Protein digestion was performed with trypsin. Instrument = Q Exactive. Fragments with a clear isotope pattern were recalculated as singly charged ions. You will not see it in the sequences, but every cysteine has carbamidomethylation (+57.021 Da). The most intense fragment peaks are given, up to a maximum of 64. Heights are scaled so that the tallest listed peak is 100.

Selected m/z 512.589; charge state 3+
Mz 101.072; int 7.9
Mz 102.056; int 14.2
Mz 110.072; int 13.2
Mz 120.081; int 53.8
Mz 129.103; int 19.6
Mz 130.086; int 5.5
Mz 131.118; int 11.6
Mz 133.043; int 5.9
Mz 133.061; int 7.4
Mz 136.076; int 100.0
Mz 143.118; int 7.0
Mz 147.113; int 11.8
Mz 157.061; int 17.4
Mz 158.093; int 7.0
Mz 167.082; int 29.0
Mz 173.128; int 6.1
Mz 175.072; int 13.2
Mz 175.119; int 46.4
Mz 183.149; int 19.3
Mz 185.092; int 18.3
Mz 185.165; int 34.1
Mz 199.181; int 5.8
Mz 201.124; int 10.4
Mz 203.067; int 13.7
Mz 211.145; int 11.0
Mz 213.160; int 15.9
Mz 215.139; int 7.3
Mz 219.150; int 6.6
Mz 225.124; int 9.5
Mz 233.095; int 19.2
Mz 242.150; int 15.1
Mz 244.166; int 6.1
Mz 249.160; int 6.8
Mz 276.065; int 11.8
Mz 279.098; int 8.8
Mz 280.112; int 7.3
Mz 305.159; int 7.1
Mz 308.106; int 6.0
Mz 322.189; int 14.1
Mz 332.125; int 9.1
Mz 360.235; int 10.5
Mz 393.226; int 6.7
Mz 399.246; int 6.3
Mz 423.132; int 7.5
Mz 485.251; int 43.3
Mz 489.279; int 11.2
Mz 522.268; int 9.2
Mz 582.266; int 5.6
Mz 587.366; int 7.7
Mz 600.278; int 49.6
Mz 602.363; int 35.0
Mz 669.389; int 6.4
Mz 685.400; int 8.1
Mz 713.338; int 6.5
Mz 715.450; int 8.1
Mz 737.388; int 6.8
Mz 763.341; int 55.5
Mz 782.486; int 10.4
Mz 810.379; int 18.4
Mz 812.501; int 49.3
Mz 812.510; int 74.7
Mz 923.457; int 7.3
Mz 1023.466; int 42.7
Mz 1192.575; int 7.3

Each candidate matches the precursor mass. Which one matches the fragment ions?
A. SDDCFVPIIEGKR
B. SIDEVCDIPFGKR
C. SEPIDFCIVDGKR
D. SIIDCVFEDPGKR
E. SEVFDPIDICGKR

The answer is A, SDDCFVPIIEGKR. Ion types: b and y; matched: 7 for A, 3 for B, 2 for C, 3 for D and 2 for E.

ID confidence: high
Annotation: 102.06 [Imm-E], 120.08 [Imm-F], 133.04 [Imm-C(cam)], 158.09 [y1-17], 175.07 [a2], 175.12 [y1], 203.07 [b2], 360.24 [y3], 423.13 [DCF internal], 489.28 [y4], 602.36 [y5], 715.45 [y6], 812.50 [y7]